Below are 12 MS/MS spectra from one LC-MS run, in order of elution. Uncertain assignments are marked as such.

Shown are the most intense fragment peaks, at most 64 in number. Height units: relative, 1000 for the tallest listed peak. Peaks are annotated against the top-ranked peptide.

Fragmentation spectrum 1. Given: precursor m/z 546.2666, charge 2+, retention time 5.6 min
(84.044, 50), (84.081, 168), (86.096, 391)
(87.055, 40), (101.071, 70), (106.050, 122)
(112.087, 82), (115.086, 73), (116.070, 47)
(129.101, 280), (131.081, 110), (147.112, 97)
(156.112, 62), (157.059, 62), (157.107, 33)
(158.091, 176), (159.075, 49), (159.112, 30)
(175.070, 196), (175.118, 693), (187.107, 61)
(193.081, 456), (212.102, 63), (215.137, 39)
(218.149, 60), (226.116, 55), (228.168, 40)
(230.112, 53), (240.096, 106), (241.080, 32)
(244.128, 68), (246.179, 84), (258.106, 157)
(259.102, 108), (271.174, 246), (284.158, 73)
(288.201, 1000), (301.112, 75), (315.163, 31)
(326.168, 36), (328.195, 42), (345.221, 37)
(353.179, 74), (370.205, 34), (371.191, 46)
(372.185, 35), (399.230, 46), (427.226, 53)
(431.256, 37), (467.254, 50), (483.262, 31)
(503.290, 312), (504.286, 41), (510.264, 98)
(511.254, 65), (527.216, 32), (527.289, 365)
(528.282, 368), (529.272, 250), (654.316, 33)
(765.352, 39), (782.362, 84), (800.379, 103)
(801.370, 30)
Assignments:
  106.050 y1
  193.081 y2
  301.112 b3
  372.185 b8++
  800.379 b9
  175.070 y2-H2O
  654.316 b7-H2O
  101.071 a1
  158.091 a2
  84.044 imm(Q-NH3)
  84.081 imm(K-NH3)
Potential peptides:
  QGDKTAAAGVSS (65%)

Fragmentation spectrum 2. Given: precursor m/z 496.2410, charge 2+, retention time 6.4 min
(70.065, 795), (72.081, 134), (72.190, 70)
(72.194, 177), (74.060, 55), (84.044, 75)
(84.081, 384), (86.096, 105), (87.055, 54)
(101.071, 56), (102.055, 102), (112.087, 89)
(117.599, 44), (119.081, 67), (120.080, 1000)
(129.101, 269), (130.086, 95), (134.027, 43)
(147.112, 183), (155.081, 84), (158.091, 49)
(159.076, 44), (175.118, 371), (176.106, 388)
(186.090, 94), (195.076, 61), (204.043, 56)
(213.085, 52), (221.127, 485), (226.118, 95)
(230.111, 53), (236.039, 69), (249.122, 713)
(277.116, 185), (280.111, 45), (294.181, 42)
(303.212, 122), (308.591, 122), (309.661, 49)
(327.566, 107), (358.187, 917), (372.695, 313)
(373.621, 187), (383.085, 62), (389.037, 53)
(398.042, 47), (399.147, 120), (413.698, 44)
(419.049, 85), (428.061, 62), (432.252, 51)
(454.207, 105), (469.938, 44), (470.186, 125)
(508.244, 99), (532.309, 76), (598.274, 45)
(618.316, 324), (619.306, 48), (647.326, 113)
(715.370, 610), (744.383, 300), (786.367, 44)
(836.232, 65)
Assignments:
  175.118 y1
  303.212 y2
  432.252 y3
  618.316 y5
  309.661 y5++
  715.370 y6
  358.187 y6++
  277.116 b2
  158.091 y1-NH3
  413.698 y7-H2O++
  249.122 a2
  155.081 internal PG
  70.065 imm(P)
  84.044 imm(E-H2O)
  84.081 imm(K-NH3)
  102.055 imm(E)
  112.087 imm(R-NH3)
  120.080 imm(F)
Potential peptides:
  FEPGEEKR (70%)

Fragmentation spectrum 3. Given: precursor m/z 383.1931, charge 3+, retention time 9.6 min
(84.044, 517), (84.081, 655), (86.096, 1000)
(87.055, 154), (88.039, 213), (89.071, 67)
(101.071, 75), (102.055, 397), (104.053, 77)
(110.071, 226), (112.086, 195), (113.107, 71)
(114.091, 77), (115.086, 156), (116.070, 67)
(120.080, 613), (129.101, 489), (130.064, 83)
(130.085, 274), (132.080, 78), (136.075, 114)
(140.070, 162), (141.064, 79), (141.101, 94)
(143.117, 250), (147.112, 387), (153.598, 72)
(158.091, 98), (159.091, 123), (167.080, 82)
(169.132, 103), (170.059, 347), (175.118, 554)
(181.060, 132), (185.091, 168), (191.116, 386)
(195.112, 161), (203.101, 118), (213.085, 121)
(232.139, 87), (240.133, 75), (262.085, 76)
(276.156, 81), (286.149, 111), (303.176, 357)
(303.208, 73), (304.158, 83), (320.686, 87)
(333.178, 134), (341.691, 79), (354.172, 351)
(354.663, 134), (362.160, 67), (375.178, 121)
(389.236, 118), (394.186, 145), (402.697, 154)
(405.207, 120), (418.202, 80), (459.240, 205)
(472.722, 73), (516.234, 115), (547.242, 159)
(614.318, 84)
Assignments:
  175.118 y1
  304.158 y2
  405.207 y3
  402.697 y6++
  459.240 y7++
  158.091 y1-NH3
  286.149 y2-H2O
  516.234 y4-NH3
  394.186 y6-NH3++
  213.085 b2-H2O
  102.055 a1
  203.101 a2
  84.044 imm(E-H2O)
  86.096 imm(L/I)
  88.039 imm(D)
  101.071 imm(Q)
  112.086 imm(R-NH3)
Potential peptides:
  ETLRDQTER (90%)

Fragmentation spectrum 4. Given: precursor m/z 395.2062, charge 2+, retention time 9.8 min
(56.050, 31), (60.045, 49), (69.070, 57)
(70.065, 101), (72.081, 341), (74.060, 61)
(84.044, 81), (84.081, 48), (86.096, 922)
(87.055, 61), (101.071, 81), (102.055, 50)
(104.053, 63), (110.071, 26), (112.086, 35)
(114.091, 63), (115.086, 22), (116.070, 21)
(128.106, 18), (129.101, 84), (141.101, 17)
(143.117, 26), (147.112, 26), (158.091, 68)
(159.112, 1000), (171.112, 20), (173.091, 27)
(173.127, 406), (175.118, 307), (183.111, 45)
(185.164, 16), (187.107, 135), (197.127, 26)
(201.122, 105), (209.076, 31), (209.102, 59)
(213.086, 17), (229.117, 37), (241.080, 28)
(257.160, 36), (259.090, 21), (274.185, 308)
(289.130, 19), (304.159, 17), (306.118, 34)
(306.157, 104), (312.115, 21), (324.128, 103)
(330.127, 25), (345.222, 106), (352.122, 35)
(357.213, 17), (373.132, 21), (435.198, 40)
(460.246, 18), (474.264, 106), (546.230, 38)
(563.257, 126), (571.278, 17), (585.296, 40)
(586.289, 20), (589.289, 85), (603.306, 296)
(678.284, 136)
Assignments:
  175.118 y1
  274.185 y2
  345.222 y3
  474.264 y4
  603.306 y5
  187.107 b2
  158.091 y1-NH3
  257.160 y2-NH3
  585.296 y5-H2O
  60.045 a1
  159.112 a2
  143.117 internal AV-CO
  171.112 internal AV
  201.122 internal VE-CO
  229.117 internal VE
  241.080 internal EE-H2O
  259.090 internal EE
  312.115 internal EEA-H2O
  330.127 internal EEA
  72.081 imm(V)
  84.044 imm(E-H2O)
  102.055 imm(E)
  112.086 imm(R-NH3)
Potential peptides:
  SVEEAVR (80%)

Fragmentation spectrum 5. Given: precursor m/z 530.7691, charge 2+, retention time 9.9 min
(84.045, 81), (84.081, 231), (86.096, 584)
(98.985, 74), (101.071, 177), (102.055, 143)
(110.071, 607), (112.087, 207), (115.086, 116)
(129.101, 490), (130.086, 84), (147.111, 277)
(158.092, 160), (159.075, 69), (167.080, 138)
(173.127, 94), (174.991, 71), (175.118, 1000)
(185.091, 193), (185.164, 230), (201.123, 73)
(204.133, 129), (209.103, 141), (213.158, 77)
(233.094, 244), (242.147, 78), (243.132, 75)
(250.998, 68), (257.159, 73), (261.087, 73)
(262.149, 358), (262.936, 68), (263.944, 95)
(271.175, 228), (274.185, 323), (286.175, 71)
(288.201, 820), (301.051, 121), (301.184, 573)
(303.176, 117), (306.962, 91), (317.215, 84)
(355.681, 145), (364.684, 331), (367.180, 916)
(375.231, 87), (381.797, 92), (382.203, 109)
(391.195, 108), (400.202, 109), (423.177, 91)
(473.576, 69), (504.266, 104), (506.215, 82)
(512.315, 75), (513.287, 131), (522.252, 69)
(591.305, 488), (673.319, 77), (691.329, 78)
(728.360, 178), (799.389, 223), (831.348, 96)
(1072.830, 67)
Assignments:
  175.118 y1
  262.149 y2
  391.195 y3
  506.215 y4
  367.180 y6++
  213.158 b2
  799.389 b7
  400.202 b7++
  158.092 y1-NH3
  831.348 y7-NH3
  185.164 a2
  522.252 precursor-NH3++
  84.045 imm(E-H2O)
  86.096 imm(L/I)
  102.055 imm(E)
  112.087 imm(R-NH3)
Potential peptides:
  VLDARDESR (80%)

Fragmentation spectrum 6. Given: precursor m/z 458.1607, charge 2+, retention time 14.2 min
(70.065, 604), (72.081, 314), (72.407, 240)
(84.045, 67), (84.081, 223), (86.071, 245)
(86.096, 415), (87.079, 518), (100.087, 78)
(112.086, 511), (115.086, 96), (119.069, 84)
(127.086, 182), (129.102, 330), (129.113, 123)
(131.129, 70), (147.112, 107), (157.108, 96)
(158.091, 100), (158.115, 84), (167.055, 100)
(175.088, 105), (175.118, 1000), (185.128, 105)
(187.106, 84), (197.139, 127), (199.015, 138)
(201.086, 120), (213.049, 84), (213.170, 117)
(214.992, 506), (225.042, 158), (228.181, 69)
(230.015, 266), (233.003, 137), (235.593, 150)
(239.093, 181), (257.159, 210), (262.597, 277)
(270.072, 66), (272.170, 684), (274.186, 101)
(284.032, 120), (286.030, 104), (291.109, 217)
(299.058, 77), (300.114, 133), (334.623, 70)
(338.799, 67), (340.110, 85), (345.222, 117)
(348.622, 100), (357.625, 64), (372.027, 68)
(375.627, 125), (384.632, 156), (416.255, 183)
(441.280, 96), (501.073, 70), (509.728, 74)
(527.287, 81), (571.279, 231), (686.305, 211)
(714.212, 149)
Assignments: no assignments
Potential peptides: unidentified

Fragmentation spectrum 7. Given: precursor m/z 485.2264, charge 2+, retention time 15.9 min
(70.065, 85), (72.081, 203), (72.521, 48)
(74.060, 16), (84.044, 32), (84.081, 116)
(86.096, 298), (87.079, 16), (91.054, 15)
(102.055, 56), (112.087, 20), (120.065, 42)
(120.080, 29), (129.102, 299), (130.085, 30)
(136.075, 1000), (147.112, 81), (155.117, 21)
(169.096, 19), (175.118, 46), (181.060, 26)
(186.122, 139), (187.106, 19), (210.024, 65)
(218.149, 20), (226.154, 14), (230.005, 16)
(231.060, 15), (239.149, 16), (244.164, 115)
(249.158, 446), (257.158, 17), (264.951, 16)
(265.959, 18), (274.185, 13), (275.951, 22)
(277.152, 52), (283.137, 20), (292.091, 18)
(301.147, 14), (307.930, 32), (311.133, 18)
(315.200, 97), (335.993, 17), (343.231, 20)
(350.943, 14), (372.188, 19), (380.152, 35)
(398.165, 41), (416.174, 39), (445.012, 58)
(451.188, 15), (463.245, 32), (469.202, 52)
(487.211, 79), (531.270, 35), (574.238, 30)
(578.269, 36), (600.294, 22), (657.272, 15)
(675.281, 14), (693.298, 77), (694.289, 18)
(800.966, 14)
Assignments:
  120.065 y1
  463.245 y5
  578.269 y6
  693.298 y7
  277.152 b2
  102.055 y1-H2O
  675.281 y7-H2O
  249.158 a2
  186.122 internal GK
  231.060 internal DD
  257.158 internal GKA
  301.147 internal DGK
  416.174 internal DDGK
  74.060 imm(T)
  84.081 imm(K-NH3)
  86.096 imm(L/I)
  136.075 imm(Y)
Potential peptides:
  YLDDGKAST (50%)

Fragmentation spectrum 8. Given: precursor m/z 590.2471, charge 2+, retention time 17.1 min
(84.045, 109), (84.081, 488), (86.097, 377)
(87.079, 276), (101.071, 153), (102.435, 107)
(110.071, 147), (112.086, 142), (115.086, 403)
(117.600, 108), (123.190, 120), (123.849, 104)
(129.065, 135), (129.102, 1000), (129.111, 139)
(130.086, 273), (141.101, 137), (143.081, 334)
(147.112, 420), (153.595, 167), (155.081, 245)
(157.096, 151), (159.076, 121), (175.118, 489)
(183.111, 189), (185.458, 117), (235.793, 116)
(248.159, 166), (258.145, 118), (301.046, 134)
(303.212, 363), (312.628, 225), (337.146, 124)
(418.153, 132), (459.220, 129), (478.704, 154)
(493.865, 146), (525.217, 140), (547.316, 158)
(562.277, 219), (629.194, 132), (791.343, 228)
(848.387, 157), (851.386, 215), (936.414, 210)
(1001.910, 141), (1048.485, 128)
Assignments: no assignments
Potential peptides: not identified

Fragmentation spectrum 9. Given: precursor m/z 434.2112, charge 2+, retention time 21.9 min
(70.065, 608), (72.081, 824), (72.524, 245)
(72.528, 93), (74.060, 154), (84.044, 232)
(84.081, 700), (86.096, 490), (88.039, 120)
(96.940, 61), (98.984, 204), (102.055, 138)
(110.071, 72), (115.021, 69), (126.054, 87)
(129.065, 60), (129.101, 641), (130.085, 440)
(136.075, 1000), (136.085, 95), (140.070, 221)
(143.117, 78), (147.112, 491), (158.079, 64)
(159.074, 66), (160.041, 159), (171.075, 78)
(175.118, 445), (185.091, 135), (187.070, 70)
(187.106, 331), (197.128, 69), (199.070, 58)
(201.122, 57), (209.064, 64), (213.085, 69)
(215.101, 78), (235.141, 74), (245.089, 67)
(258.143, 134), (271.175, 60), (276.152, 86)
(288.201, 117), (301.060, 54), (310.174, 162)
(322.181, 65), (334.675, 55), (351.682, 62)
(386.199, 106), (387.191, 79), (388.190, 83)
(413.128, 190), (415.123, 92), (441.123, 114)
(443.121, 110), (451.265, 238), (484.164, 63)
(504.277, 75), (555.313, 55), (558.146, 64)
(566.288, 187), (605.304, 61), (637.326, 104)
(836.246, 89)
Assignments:
  175.118 y1
  288.201 y2
  451.265 y3
  566.288 y4
  637.326 y5
  271.175 y2-NH3
  213.085 b2-H2O
  102.055 a1
  74.060 imm(T)
  84.044 imm(E-H2O)
  86.096 imm(L/I)
  88.039 imm(D)
  136.075 imm(Y)
Potential peptides:
  ETADYLR (90%)

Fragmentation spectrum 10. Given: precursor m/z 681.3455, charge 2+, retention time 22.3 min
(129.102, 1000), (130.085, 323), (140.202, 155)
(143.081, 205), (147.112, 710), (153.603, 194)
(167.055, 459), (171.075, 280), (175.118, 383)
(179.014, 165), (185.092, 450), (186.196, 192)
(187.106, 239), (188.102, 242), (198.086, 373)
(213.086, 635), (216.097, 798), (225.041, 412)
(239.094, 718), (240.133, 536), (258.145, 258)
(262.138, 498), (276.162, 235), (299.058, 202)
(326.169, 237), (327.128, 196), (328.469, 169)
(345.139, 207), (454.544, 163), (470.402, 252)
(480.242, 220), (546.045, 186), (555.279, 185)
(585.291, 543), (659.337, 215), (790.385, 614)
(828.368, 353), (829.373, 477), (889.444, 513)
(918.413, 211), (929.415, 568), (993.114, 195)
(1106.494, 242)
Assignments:
  147.112 y1
  262.138 y2
  790.385 y7
  216.097 b2
  345.139 b3
  659.337 b6
  129.102 y1-H2O
  130.085 y1-NH3
  198.086 b2-H2O
  327.128 b3-H2O
  555.279 b5-NH3
  188.102 a2
Potential peptides:
  NTEKVSVDNLDK (95%)

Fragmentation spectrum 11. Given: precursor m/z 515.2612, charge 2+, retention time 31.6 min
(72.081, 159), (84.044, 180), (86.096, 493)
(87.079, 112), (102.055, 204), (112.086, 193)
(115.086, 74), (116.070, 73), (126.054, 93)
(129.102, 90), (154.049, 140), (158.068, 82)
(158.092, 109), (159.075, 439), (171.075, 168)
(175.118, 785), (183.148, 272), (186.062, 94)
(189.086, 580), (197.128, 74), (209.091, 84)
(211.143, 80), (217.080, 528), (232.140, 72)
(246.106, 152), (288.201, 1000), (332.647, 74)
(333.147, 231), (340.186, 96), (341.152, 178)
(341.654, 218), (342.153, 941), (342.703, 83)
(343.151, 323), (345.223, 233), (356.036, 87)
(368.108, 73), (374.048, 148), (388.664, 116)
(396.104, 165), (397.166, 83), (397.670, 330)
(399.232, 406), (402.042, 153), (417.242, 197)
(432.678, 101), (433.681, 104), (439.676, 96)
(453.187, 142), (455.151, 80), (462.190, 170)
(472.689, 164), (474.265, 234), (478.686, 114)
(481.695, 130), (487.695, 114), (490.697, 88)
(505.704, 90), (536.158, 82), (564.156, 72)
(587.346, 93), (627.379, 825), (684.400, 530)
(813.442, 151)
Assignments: no assignments
Potential peptides: unknown

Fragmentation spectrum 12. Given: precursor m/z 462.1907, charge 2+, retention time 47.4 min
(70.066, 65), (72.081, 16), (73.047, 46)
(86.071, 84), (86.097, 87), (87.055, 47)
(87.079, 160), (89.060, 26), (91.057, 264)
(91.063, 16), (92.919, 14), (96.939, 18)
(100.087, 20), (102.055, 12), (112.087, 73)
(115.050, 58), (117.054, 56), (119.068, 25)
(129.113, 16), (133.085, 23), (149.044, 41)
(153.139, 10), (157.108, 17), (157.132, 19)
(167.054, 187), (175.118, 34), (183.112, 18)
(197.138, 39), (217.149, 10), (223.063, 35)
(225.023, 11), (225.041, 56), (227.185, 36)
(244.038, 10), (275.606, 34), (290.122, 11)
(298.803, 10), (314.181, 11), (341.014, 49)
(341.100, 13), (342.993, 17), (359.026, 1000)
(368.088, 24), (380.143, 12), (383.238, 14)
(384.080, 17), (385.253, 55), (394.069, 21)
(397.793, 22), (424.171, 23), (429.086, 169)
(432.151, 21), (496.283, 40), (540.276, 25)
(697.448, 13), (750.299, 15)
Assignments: no assignments
Potential peptides: not identified

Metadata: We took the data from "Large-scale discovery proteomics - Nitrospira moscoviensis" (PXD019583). Taxonomy: Nitrospira moscoviensis. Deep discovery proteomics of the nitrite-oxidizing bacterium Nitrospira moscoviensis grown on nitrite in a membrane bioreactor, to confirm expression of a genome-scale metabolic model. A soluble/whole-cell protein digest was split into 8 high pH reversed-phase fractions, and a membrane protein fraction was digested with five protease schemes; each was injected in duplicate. Sample conditions: run type: fraction series; strain: M-1; genome: NZ_CP011801.1; material: cells; medium: NOB mineral salts medium with nitrite; setting: membrane bioreactor, steady state; extract: soluble protein fraction, high pH reversed-phase fractionated; fraction: high pH fraction 1. Proteins were cut into peptides with trypsin. Acquisition was done on Q Exactive.